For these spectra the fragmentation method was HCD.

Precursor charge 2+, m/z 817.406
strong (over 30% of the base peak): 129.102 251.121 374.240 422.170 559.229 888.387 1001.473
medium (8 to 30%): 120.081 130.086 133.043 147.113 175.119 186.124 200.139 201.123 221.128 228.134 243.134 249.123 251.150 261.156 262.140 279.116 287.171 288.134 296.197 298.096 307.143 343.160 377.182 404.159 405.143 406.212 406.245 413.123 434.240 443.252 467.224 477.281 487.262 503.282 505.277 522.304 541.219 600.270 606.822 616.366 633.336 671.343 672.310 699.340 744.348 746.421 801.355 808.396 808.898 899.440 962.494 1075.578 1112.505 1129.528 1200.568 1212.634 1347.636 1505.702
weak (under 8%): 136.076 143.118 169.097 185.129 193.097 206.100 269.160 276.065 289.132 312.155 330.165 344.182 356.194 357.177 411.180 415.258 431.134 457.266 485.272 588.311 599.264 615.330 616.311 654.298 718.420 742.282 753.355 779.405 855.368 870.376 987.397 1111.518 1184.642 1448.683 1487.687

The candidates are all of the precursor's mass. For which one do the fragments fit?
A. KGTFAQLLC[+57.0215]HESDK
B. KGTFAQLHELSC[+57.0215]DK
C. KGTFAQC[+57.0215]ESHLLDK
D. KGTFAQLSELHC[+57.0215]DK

(D)

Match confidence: almost certain
Peak identities:
y3	422.17
y4	559.23
y1-H2O	129.10
y7	888.39
y8	1001.47
y10	1200.57
y5	672.31
b10	1075.58
b9	962.49
b2	186.12
y1	147.11
internal LSEL	443.25
internal HC[+57.0215]	298.10
y2	262.14
y13	1505.70
internal HC[+57.0215]D	413.12
b11	1212.63
immonium F	120.08
y11	1347.64
y9-NH3	1112.51
b3	287.17
a4	406.25
y9	1129.53
b5	505.28
b5-H2O	487.26
b7	746.42
b13++	744.35
precursor-H2O++ iso1	808.90
y1-NH3	130.09
a5	477.28
b6	633.34
y6	801.36
precursor-H2O++	808.40
internal TF-CO	221.13
internal LH	251.15
y4-H2O	541.22
b11++	606.82
internal EL	243.13
internal SELH	467.22
y3-H2O	404.16
b4	434.24
internal GTFA	377.18
internal LS	201.12
immonium C(cam)	133.04
y3-NH3	405.14
internal TF	249.12
b6-NH3	616.31
internal C[+57.0215]D	276.07
b6-H2O	615.33
a11	1184.64
internal LSE	330.17
b13	1487.69
a7	718.42
y9-H2O	1111.52
y13++	753.36
y7-H2O	870.38
y12	1448.68
b2-NH3	169.10
y5-H2O	654.30
internal LSE-H2O	312.16
internal LHC[+57.0215]	411.18
b3-H2O	269.16